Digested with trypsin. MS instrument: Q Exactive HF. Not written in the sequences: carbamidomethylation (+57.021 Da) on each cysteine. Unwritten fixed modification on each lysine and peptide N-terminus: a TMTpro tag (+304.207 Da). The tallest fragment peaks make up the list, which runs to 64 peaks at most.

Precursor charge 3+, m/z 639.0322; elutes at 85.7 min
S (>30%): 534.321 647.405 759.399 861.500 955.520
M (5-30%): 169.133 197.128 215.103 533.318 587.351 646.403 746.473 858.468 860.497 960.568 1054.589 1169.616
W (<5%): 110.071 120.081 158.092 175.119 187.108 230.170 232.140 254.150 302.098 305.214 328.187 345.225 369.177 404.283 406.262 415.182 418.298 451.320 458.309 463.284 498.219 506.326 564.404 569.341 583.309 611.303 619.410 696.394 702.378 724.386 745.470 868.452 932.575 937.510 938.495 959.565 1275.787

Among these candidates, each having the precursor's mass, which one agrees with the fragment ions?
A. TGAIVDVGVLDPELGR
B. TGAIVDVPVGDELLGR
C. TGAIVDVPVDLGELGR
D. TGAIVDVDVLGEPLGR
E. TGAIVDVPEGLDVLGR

Selected: B, TGAIVDVPVGDELLGR.

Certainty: 0.99
Labelled peaks: 158.092 (y1-17) | 169.133 (internal-VP-28) | 175.119 (y1) | 187.108 (internal-VD-28) | 197.128 (internal-VP) | 215.103 (internal-VD) | 232.140 (y2) | 254.150 (internal-PVG) | 302.098 (internal-GDE) | 305.214 (cleaved tag) | 328.187 (internal-IVD) | 345.225 (y3) | 369.177 (internal-PVGD) | 406.262 (b1) | 415.182 (internal-GDEL) | 458.309 (y4) | 463.284 (b2) | 498.219 (internal-PVGDE) | 506.326 (a3) | 534.321 (b3) | 569.341 (y5-18) | 587.351 (y5) | 611.303 (internal-PVGDEL) | 619.410 (a4) | 647.405 (b4) | 702.378 (y6) | 746.473 (b5) | 759.399 (y7) | 858.468 (y8) | 861.500 (b6) | 932.575 (a7) | 937.510 (y9-18) | 938.495 (y9-17) | 955.520 (y9) | 960.568 (b7) | 1054.589 (y10) | 1169.616 (y11)